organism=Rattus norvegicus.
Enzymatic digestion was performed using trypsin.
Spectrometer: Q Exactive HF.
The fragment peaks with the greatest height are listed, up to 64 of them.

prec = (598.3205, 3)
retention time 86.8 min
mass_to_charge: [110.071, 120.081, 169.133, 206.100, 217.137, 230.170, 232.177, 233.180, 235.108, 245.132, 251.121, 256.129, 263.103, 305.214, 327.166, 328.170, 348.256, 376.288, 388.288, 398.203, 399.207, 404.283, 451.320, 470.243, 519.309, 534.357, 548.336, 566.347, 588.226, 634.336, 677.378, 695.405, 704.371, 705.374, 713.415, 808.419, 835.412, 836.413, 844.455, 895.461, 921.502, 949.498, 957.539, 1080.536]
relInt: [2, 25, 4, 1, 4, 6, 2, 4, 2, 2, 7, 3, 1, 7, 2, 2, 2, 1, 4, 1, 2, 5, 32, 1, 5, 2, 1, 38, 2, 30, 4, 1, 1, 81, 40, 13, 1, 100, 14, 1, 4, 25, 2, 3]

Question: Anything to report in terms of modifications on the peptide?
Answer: Yes, as follows: a TMTpro tag on the N-terminus and a TMTpro tag on K10.

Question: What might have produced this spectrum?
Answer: [TMTpro]-VDDAMLMFDK[TMTpro] 0.99

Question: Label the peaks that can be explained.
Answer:
m/z 120.08: Imm-F
m/z 217.14: int ML-CO
m/z 235.11: int FD-CO
m/z 245.13: int ML
m/z 263.10: int FD
m/z 305.21: cleaved tag
m/z 376.29: a1
m/z 404.28: b1
m/z 451.32: y1
m/z 519.31: b2
m/z 548.34: y2-H2O
m/z 566.35: y2
m/z 634.34: b3
m/z 677.38: a4
m/z 695.41: y3-H2O
m/z 705.37: b4
m/z 713.42: y3
m/z 808.42: a5
m/z 836.41: b5
m/z 844.46: y4
m/z 921.50: a6
m/z 949.50: b6
m/z 957.54: y5
m/z 1080.54: b7